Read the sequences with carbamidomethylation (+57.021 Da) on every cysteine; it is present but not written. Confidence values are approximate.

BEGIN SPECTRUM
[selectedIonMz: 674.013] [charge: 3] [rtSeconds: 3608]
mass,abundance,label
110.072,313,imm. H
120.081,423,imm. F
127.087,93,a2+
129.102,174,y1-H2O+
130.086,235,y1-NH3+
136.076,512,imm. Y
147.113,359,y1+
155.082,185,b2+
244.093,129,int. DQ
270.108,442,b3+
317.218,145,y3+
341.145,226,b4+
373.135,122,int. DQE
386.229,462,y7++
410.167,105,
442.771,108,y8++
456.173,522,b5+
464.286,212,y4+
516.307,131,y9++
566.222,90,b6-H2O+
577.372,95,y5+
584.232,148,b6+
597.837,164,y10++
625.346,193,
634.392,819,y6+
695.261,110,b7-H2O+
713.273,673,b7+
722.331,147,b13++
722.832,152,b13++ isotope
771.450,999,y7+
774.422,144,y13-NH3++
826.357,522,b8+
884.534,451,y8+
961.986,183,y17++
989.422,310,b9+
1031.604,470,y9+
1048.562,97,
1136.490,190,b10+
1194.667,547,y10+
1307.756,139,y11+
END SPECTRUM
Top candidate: PGDADQEIYFIHGLFGIK
Confidence: 0.99
PTMs: none
Molecular formula: C95H138N22O27
Species: Homo sapiens
Observed mass: 2019.017 Da

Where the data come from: Species: Homo sapiens. enzyme=trypsin. Precursor fragmentation: HCD.